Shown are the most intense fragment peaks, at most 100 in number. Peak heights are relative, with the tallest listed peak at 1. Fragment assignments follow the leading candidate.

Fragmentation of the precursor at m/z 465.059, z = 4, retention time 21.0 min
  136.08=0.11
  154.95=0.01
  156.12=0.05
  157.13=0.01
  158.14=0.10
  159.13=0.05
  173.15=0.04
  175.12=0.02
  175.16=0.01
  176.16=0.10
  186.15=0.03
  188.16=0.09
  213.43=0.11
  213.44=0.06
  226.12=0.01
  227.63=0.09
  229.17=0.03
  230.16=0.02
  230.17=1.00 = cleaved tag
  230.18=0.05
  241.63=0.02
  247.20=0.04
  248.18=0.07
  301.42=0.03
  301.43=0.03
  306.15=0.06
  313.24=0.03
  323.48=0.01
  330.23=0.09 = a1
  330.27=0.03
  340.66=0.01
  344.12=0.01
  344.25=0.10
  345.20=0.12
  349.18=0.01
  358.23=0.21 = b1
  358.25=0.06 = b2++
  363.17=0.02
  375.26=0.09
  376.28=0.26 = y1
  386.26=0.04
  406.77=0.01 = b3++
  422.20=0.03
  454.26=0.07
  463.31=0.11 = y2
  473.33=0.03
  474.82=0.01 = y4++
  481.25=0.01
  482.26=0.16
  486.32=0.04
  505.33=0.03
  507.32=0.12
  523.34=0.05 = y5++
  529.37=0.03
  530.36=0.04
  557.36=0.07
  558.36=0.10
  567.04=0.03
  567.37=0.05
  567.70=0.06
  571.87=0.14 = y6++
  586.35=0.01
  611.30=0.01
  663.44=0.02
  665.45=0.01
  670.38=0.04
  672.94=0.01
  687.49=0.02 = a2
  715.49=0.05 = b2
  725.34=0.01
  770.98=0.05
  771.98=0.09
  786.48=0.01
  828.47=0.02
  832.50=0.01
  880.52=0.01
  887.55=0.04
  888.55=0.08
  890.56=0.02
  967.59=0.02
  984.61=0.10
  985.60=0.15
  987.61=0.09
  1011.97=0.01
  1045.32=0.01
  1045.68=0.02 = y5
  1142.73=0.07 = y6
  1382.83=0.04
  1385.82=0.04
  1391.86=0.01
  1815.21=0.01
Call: (tmt)-QK(tmt)PPQK(tmt)SK(tmt)
ID confidence: near certain, 99%
Lower-ranked matches: -
Modified residues: a TMT 6/10/11-plex tag on the N-terminus, a TMT 6/10/11-plex tag on K2, a TMT 6/10/11-plex tag on K6 and a TMT 6/10/11-plex tag on K8
Bond coverage: 6 of 7
Taxon: Mus musculus
Residues the ladder does not order: Q5-K6

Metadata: The sample was obtained from Mus musculus. Sample conditions: run type: fraction series; material: hippocampus; time: 12 months of age; extract: RIPA-insoluble fraction (8 M urea, 2% SDS); tmt mix: wild type and N40K transgenic; fraction: 30. The digestion used trypsin. Mass spectrometer Q Exactive HF, fragmentation HCD.